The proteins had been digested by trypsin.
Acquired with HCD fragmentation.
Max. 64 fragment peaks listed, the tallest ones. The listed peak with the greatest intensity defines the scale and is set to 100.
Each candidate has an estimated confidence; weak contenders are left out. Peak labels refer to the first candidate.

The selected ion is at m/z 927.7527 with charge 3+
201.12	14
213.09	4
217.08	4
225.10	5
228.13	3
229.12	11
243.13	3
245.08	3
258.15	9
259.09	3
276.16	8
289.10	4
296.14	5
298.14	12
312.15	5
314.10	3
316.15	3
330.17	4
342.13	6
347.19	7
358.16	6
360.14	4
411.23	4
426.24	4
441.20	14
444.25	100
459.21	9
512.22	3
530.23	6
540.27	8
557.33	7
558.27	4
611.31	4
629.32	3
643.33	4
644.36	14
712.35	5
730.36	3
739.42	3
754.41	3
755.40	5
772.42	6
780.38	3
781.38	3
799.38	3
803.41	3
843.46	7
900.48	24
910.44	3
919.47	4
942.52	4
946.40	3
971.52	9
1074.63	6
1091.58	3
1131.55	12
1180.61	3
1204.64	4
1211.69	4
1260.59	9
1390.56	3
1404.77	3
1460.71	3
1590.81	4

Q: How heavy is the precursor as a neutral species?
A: The expression (m/z − 1.00728) × 3 evaluates to 2780.236 Da.

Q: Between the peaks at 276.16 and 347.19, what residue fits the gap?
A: Spacing 71.03 -> alanine (A), residue mass 71.04.

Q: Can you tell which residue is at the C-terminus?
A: Lysine, written K.

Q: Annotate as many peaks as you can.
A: 276.16 -> y2 +EK, 347.19 -> y3 +A, 444.25 -> y4 +P, 557.33 -> y5 +L, 644.36 -> y6 +S, 772.42 -> y7 +Q, 843.46 -> y8 +A, 900.48 -> y9 +G, 971.52 -> y10 +A, 1131.55 -> y11 +C[+57.0215], 1260.59 -> y12 +E, 1460.71 -> y14 +SL, 229.12 -> b2 +VE, 358.16 -> b3 +E, 459.21 -> b4 +T, 558.27 -> b5 +V, 629.32 -> b6 +A, 730.36 -> b7 +T, 258.15 -> y2-H2O, 426.24 -> y4-H2O, 754.41 -> y7-H2O, 755.40 -> y7-NH3, 441.20 -> b4-H2O, 540.27 -> b5-H2O, 611.31 -> b6-H2O, 712.35 -> b7-H2O, 799.38 -> b8-H2O, 1390.56 -> b13-H2O, 201.12 -> a2, 330.17 -> a3, 217.08 -> int. SE, 243.13 -> int. LE, 245.08 -> int. DE, 259.09 -> int. EE, 289.10 -> int. C[+57.0215]AG, 298.14 -> int. PAE, 342.13 -> int. EET-H2O, 360.14 -> int. EET, 411.23 -> int. LPAE

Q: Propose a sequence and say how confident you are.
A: VEETVATSEMDESLEC[+57.0215]AGAQSLPAEK
P(correct): 99%
Not ruled out: none